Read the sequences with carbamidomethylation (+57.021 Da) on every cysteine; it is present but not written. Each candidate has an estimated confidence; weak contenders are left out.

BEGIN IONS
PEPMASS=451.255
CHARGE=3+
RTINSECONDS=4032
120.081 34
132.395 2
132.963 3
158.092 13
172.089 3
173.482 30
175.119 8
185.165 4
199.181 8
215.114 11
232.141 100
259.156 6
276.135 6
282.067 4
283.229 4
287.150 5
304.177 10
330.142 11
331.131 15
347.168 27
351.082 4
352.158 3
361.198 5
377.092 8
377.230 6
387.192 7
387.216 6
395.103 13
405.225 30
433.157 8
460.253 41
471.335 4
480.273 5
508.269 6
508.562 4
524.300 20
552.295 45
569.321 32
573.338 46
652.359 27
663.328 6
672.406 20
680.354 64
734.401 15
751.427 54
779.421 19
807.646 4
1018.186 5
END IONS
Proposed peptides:
- RFTFQVIIDGR (prob. 99%)
PTMs: none
Matched intensity: 75%
Bonds covered: 9 of 10
Protein match: Interferon-induced, double-stranded RNA-activated protein kinase (EIF2AK2, P19525)
Residues: 40-50
Protein's organism: Homo sapiens
Residues whose order the peaks leave open: R1-F2
Identified fragments: y1 = 175.119; y2 = 232.141; y3 = 347.168; y4 = 460.253; y5 = 573.338; y6 = 672.406; b2 = 304.177; b3 = 405.225; b4 = 552.295; b5 = 680.354; b6 = 779.421; y1-NH3 = 158.092; y2-NH3 = 215.114; y3-NH3 = 330.142; b2-NH3 = 287.150; b3-H2O = 387.216; b5-NH3 = 663.328; a3 = 377.230; a4 = 524.300; a5 = 652.359; a6 = 751.427; internal FQ = 276.135; imm F = 120.081

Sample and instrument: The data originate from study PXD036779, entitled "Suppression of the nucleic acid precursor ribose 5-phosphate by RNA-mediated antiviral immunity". Species sampled: Homo sapiens. The study asks how the antiviral kinase PKR changes host glucose metabolism, and proposes that it phosphorylates and inhibits ribose 5-phosphate isomerase A (RPIA). In this proteomics part, split-Venus-tagged RPIA was co-expressed in PKR-suppressed HEK293 cells with either wild-type PKR or kinase-dead PKR (K296R). Complexes were captured by GFP-Trap to map phosphorylated residues. Experimental condition: strain: HEK293 (PKR suppressed); material: cells; time: 48 h after transfection; extract: GFP-Trap pull-down, tryptic digest. The protein sample was treated with trypsin for digestion. The instrument was Orbitrap Fusion.